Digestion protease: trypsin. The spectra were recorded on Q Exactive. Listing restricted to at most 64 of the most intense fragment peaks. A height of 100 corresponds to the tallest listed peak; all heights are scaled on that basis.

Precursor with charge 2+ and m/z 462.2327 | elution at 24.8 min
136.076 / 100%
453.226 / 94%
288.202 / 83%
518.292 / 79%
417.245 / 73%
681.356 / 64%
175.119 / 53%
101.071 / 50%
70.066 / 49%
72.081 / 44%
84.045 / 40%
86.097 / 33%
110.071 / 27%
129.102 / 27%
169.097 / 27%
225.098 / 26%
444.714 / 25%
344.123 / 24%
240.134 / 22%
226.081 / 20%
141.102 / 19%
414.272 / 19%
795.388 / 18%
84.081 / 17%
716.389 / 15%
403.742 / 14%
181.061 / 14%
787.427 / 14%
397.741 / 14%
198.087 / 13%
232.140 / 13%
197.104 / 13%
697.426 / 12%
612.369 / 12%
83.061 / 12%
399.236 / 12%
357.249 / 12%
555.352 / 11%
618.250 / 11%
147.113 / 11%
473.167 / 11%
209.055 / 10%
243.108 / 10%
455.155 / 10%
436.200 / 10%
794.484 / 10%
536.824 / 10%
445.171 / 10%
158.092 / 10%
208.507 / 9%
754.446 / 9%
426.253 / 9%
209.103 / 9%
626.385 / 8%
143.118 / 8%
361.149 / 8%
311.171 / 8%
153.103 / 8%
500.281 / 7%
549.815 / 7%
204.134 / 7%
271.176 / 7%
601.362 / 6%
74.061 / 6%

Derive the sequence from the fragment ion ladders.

Converting the precursor at m/z 462.2327 (2+) to neutral mass gives 922.451 Da.

y ions in order from the C-terminus, measured from water plus a proton (19.018):
y1 175.119: +156.101 = R
y2 288.202: +113.083 = L/I
y3 417.245: +129.043 = E
y4 518.292: +101.047 = T
y5 681.356: +163.064 = Y
How far from the last y ion to MH+? 242.10 = a gap (could be N + Q, in either order)

These steps get as far as [gap 242.10]YTELR, leaving the gaps open. Leu and Ile weigh the same, so both are written L.

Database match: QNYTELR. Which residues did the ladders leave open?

242.10: QN, 242.102 by calculation
The whole peptide comes to 922.451 Da, against 922.451 measured.

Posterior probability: 0.99
Peak labels: 175.119 (y1) | 288.202 (y2) | 417.245 (y3) | 518.292 (y4) | 681.356 (y5) | 243.108 (b2) | 158.092 (y1-NH3) | 271.176 (y2-NH3) | 399.236 (y3-H2O) | 500.281 (y4-H2O) | 225.098 (b2-H2O) | 226.081 (b2-NH3) | 618.250 (b5-H2O) | 101.071 (a1) | 453.226 (parent-H2O 2+) | 74.061 (imm(T)) | 84.045 (imm(E-H2O)) | 86.097 (imm(L/I)) | 136.076 (imm(Y))